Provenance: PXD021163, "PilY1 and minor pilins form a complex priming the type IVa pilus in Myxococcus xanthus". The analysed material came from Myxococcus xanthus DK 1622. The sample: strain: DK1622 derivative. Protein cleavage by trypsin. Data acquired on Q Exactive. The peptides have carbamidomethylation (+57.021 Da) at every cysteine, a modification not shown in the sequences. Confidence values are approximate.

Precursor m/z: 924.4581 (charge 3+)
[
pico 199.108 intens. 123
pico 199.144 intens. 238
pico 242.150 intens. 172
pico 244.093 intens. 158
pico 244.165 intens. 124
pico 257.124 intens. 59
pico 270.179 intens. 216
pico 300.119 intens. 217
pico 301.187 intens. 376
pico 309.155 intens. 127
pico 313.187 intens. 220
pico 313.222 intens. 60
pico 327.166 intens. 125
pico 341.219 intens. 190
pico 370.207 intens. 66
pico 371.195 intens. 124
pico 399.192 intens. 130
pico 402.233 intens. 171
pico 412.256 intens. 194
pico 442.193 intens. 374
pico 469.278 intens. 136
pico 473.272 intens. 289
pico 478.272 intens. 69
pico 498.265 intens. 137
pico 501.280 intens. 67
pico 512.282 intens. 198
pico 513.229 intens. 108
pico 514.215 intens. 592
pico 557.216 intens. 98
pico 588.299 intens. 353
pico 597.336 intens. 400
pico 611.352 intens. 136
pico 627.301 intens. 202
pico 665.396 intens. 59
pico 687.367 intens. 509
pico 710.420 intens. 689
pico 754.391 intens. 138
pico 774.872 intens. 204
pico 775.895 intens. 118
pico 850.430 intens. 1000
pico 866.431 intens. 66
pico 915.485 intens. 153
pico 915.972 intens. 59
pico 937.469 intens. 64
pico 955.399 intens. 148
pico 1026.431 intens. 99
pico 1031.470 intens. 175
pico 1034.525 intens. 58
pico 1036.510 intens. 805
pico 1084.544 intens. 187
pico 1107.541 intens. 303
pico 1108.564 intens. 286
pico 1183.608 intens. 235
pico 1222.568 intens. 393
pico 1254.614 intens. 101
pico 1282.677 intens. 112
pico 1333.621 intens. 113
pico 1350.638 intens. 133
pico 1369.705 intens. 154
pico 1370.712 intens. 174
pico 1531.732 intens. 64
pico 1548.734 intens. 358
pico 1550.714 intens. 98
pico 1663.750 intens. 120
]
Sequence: VVAAAGQLPSDVDPTQDAWYVDATGPK
Match confidence: 99%
Mods: none; Monoisotopic mass: 2770.3450 Da; Intensity explained: 73%; Bond coverage: 20 of 26; Source protein: DUF4178 domain-containing protein (MXAN_1181, Q1DD33)
Ions assigned: 850.430: y8; 1036.510: y9; 710.420: b8; 514.215: int. PSDVD; 687.367: y7; 597.336: b7; 1222.568: y11; 301.187: y3; 442.193: int. DPTQ; 1548.734: y14; 588.299: y6; 1107.541: y10; 473.272: y5; 199.144: b2; 313.187: int. VAAA; 300.119: int. PSD; 270.179: b3; 774.872: y14++; 412.256: b5; 341.219: b4; 1031.470: y19++; 242.150: int. QL; 402.233: y4; 244.093: int. QD; 469.278: b6; 1350.638: y12; 309.155: int. PTQ-H2O; 327.166: int. PTQ; 244.165: y2; 199.108: int. PT; 1663.750: y15; 513.229: int. PTQDA; 370.207: int. AGQL; 313.222: a4; 257.124: int. AGQ